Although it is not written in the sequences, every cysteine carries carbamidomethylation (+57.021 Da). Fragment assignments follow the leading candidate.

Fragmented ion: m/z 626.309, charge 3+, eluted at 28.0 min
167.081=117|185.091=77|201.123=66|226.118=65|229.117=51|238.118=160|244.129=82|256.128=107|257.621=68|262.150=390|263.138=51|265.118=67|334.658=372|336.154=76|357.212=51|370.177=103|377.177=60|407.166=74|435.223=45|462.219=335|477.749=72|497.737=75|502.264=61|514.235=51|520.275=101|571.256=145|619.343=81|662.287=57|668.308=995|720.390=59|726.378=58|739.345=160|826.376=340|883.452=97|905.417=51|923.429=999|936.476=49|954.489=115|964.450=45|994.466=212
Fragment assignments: none
Proposed sequence: unidentified
Neutral mass: 1875.905 Da

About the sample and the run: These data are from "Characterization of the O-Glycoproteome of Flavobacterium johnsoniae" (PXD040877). This sample is of Flavobacterium johnsoniae UW101 origin. Sample conditions: strain: UW101; extract: SDS-PAGE gel bands, trypsin digest. Protein digestion was performed with trypsin. Which instrument? Orbitrap Fusion Lumos.